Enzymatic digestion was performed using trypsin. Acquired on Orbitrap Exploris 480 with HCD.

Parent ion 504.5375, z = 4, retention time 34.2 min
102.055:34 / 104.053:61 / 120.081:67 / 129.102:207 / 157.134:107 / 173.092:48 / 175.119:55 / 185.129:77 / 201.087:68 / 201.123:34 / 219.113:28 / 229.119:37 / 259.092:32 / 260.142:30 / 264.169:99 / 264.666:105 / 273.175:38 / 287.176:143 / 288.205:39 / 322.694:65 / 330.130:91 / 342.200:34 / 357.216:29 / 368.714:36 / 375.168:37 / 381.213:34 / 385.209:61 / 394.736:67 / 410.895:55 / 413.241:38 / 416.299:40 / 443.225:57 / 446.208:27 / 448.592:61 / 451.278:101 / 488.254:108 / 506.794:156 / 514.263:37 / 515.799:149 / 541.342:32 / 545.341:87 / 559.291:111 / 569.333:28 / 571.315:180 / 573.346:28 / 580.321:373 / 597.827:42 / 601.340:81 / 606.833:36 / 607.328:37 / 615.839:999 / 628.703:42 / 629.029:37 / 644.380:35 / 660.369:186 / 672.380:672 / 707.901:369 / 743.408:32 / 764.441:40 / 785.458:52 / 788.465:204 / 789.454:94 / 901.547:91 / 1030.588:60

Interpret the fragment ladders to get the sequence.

Precursor: m/z 504.5375; charge: 4+; neutral mass: 2014.121 Da.

The y series is read from the C-terminus and starts from water plus a proton (19.018):
y1 175.119: +156.101 = R
y2 288.205: +113.086 = L/I
y3 416.299: +128.094 = K
y4 545.341: +129.042 = E
y5 660.369: +115.028 = D
y6 788.465: +128.096 = K
y7 901.547: +113.082 = L/I
y8 1030.588: +129.041 = E
What is left from the last y ion to MH+: 984.54 = a gap, left open

We read the b series from the N-terminus, starting from a proton (1.007):
b2 260.142: +259.135 = a gap (could be K + M, in either order)
b3 375.168: +115.026 = D
b4 488.254: +113.086 = L/I
b5 601.340: +113.086 = L/I
b6 672.380: +71.040 = A
b7 785.458: +113.078 = L/I

Given the precursor mass, the b ion at 785.458 and the y ion at 1030.588 break bonds that are 200.09 apart: a gap (could be A + E, in either order)

What the steps support is [259.135]DLLAL[200.09]ELKDEKLR; they leave the rest open. Mass does not tell L from I, so L stands for either.

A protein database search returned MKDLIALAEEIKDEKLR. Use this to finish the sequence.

259.135 Da is MK, whose residues add up to 259.135.
200.09 Da is AE, whose residues add up to 200.080.
Calculated mass 2014.113 Da; observed 2014.121 Da.

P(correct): 0.99
Fragment annotation: 615.839 = y10++, 672.380 = b6+, 580.321 = y9++, 707.901 = y12++, 788.465 = y6+, 660.369 = y5+, 571.315 = y9-H2O++, 506.794 = y8-H2O++, 515.799 = y8++, 488.254 = b4+, 157.134 = internal IA-CO, 451.278 = y7++, 264.169 = y4-H2O++, 330.130 = internal AEE, 901.547 = y7+, 545.341 = y4+, 601.340 = b5+, 185.129 = internal IA, 201.087 = internal AE, 394.736 = y6++, 104.053 = immonium M, 448.592 = y11+++, 385.209 = internal ALAE, 1030.588 = y8+, 410.895 = y10+++, 175.119 = y1+, 785.458 = b7+, 173.092 = internal AE-CO, 628.703 = y16+++, 416.299 = y3+, 764.441 = y13++, 288.205 = y2+, 413.241 = internal DLIA, 273.175 = y4++, 375.168 = b3+, 607.328 = y10-NH3++, 229.119 = internal DL, 606.833 = y10-H2O++, 644.380 = a6+, 342.200 = internal DLI, 201.123 = internal DL-CO, 102.055 = immonium E, 259.092 = internal EE, 260.142 = b2+, 357.216 = internal KDL, 573.346 = a5+